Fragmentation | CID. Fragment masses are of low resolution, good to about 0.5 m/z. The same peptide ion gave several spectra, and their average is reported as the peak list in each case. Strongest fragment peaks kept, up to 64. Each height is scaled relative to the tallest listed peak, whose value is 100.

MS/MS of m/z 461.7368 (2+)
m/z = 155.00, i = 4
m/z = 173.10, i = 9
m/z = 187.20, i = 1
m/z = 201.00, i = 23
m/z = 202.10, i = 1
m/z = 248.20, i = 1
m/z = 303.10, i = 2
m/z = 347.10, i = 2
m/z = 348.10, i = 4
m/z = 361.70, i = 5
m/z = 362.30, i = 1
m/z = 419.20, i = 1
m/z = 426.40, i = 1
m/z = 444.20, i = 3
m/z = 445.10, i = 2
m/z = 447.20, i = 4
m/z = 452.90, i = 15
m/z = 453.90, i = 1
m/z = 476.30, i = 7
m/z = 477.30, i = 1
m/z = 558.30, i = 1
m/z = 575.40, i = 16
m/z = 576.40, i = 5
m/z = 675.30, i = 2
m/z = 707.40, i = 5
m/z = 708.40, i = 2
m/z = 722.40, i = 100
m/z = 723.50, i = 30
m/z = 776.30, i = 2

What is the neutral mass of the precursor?
921.459 Da. Working: subtract the proton mass 1.00728 from the m/z, then multiply by 2.

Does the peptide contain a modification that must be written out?
Yes; oxidation on M3.

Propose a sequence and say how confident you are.
AEM[+15.9949]KGKDK
Estimated confidence: high

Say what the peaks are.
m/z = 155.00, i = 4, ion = none
m/z = 173.10, i = 9, ion = a2
m/z = 187.20, i = 1, ion = none
m/z = 201.00, i = 23, ion = b2
m/z = 202.10, i = 1, ion = none
m/z = 248.20, i = 1, ion = none
m/z = 303.10, i = 2, ion = none
m/z = 347.10, i = 2, ion = none
m/z = 348.10, i = 4, ion = b3
m/z = 361.70, i = 5, ion = y6^2
m/z = 362.30, i = 1, ion = none
m/z = 419.20, i = 1, ion = none
m/z = 426.40, i = 1, ion = none
m/z = 444.20, i = 3, ion = none
m/z = 445.10, i = 2, ion = none
m/z = 447.20, i = 4, ion = y4
m/z = 452.90, i = 15, ion = prec-H2O^2
m/z = 453.90, i = 1, ion = none
m/z = 476.30, i = 7, ion = b4
m/z = 477.30, i = 1, ion = b4+i
m/z = 558.30, i = 1, ion = none
m/z = 575.40, i = 16, ion = y5
m/z = 576.40, i = 5, ion = y5+i
m/z = 675.30, i = 2, ion = none
m/z = 707.40, i = 5, ion = none
m/z = 708.40, i = 2, ion = none
m/z = 722.40, i = 100, ion = y6
m/z = 723.50, i = 30, ion = y6+i
m/z = 776.30, i = 2, ion = b7

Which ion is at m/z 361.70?
That's y6^2 at m/z 361.70, in other words the last 6 residues (MKGKDK), charge 2+.

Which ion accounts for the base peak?
You are looking at y6 at m/z 722.40, which corresponds to the last 6 residues (MKGKDK), charge 1+.

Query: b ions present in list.
b2, b3, b4 and b7.

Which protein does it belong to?
A-kinase anchor protein 4 (Akap4, O35774), residues 470 to 477.